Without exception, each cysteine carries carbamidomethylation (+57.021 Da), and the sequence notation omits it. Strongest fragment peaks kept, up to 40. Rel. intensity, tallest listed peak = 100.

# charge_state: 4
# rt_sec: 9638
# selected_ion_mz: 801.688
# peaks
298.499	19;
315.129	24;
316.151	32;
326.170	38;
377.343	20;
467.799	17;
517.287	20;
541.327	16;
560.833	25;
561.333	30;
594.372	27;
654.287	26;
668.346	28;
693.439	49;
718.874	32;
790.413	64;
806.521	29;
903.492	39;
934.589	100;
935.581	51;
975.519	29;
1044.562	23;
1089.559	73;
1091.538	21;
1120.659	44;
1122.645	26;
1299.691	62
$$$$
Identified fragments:
| m/z | ion |
|---|---|
| 315.129 | internal AQD |
| 326.170 | internal PID |
| 467.799 | b8++ |
| 560.833 | b9++ |
| 561.333 | b9++ M+1 |
| 594.372 | b5 |
| 693.439 | b6 |
| 790.413 | y6 |
| 806.521 | b7 |
| 903.492 | y7 |
| 934.589 | b8 |
| 1089.559 | y9 |
| 1120.659 | b9 |
| 1299.691 | y11 |
Peptide matches:
1) VRLPQVLQWLGAQDAAGTPIDALCLQELK | 90%
Formula: C143H235N39O42S | Theoretical neutral mass: 3202.7173 Da | Bond coverage: 9 of 28 | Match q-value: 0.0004 | Species: Cupriavidus metallidurans | Order taken from the database: V1-Q5, L10-T18, P19-I20, D21-A22, C24-K29

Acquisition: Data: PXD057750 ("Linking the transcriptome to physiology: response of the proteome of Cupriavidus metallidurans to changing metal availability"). The sample analysed here came from Cupriavidus metallidurans CH34. The digest was prepared with trypsin. MS2 spectra: HCD, acquired on Orbitrap Exploris 480.